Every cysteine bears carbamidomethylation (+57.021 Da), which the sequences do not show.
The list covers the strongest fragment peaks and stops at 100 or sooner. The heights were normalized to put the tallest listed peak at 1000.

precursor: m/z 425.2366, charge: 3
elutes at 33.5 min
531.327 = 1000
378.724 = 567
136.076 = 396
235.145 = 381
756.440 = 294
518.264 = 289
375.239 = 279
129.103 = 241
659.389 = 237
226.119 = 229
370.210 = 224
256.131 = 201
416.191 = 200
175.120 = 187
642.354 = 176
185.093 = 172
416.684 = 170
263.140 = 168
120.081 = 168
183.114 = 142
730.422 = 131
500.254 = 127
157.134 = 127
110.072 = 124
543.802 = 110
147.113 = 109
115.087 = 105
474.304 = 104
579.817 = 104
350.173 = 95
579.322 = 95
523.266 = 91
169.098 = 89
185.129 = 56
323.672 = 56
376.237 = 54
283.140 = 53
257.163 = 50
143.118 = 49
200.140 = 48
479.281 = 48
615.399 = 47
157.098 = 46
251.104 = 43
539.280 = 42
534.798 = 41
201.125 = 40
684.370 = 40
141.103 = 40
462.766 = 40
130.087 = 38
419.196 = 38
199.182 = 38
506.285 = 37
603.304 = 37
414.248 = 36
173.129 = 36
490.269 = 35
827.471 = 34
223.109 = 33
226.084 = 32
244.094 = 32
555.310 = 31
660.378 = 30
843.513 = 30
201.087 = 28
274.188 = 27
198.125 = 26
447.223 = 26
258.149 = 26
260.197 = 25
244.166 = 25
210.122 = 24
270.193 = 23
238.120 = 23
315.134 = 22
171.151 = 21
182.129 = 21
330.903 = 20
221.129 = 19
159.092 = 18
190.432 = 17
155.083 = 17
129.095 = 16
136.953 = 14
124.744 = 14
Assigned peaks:
ion	m/z
y(1)	175.120
y(2)	274.188
y(3)	375.239
y(4)	474.304
y(5)	531.327
y(6)	659.389
y(7)	756.440
y(7)++	378.724
y(8)	827.471
y(8)++	414.248
y(9)++	462.766
y(10)++	506.285
b(2)	263.140
b(3)	350.173
b(4)	447.223
b(5)	518.264
y(2)-NH3	257.163
y(6)-NH3	642.354
y(7)-NH3++	370.210
b(5)-H2O	500.254
a(2)	235.145
a(5)	490.269
int GV-CO	129.103
int PA-CO	141.103
int GV	157.098
int PA	169.098
int VT-CO	173.129
int VT-H2O	183.114
int SP	185.093
int PQ-CO	198.125
int VT	201.125
int YS-CO	223.109
int PQ	226.119
int SPA-H2O	238.120
int YS	251.104
int SPA	256.131
int PQG	283.140
int YSPA	419.196
immonium Y	136.076
Possible identities: {"VYSPAPQGVTVR": "almost certain"}
Mods: none | Molecular formula: C57H92N16O17 | Monoisotopic mass: 1272.6826 Da | Precursor mass error: +4.2 ppm | Bond coverage: 10 of 11 | Protein match: Tubby-related protein 3 (TULP3, O75386) | Measured neutral mass: 1272.688 Da

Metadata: The sample is from Homo sapiens. Fragmentation technique: HCD.